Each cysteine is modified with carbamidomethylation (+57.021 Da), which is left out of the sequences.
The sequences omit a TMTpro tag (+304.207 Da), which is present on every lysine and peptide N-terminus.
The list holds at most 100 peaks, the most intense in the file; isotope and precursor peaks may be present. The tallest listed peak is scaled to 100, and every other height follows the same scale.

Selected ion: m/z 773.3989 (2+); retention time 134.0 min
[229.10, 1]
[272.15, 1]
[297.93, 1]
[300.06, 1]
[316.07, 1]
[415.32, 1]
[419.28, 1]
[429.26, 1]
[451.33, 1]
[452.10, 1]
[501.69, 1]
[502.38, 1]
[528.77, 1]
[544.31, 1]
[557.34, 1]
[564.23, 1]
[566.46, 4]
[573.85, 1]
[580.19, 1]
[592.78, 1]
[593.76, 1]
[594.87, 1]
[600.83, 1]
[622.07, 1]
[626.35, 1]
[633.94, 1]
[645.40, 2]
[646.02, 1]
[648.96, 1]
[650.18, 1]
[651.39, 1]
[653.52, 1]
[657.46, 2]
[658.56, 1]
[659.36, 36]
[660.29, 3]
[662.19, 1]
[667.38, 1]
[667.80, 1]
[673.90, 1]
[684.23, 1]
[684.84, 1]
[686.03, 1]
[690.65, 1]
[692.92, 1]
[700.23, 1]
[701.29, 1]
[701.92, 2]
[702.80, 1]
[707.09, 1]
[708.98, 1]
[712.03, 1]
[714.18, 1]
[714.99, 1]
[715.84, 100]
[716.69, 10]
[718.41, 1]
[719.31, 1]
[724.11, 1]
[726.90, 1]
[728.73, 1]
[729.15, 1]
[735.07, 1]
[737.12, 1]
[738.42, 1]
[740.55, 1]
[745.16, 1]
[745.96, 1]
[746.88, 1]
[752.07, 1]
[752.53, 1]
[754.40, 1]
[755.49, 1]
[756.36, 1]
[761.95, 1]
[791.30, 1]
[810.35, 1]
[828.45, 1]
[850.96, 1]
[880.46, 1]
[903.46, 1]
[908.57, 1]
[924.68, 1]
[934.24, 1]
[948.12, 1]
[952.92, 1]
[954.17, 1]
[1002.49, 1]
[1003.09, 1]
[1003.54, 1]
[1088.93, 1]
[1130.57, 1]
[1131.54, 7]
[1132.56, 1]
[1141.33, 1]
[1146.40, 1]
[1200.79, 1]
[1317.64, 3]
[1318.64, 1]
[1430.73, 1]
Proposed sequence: NSSYFVEWIP (highly likely, 90%)
Precursor error: -0.2 ppm
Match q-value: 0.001
Order taken from the database: N1-E7, I9-P10
Identified fragments:
b7	1131.54
b7 isotope	1132.56
b8	1317.64
b8 isotope	1318.64

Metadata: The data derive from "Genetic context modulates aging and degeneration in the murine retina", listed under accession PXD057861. Organism of origin: Mus musculus. Sample conditions: material: retina; mixed conditions: nine mouse strains at 4, 12 and 18 months, both sexes, plus pooled carrier channel. Digest: trypsin. Spectra were recorded on Orbitrap Eclipse using CID fragmentation. Fragment m/z values are accurate only to about 0.5.